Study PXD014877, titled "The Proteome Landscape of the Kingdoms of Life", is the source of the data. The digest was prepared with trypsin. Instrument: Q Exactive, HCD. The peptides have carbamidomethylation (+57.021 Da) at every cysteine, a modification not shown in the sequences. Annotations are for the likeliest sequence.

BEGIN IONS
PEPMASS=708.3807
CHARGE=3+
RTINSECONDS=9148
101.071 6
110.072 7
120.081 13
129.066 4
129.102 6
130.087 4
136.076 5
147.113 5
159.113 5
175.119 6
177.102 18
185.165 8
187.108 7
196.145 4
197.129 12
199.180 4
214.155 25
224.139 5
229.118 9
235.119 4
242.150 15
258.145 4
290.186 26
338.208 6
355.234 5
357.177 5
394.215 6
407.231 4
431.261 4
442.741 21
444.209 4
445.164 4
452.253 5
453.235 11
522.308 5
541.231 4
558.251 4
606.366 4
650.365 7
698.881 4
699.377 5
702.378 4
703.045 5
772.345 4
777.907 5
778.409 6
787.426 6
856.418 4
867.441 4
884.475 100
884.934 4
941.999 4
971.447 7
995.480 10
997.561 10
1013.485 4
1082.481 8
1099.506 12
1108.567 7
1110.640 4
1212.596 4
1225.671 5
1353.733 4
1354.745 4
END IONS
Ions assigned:
101.07,a1
110.07,immonium H
120.08,immonium F
129.07,internal-GA
175.12,y1
214.16,a2
224.14,b2-H2O
229.12,internal-ID
235.12,internal-PH
242.15,b2
338.21,b3-NH3
355.23,b3
357.18,internal-GADL
394.22,y6++
442.74,y7++
452.25,b4-H2O
453.24,b4-NH3
522.31,y4
650.37,y5
702.38,precursor-H2O+++
777.91,y14++
778.41,y14++ isotope
787.43,y6
867.44,y7-NH3
884.48,y7
995.48,b10-H2O
997.56,y8
1013.49,b10
1108.57,b11-H2O
1110.64,y9
1225.67,y10
1353.73,y12
1354.75,y12 isotope
First choice: QLIDVNSGADLIPHQTFVR (99%)
Modified residues: none; Molecular formula: C94H151N27O29; Bonds covered: 12 of 18; Cleavage: one end was not made by the enzyme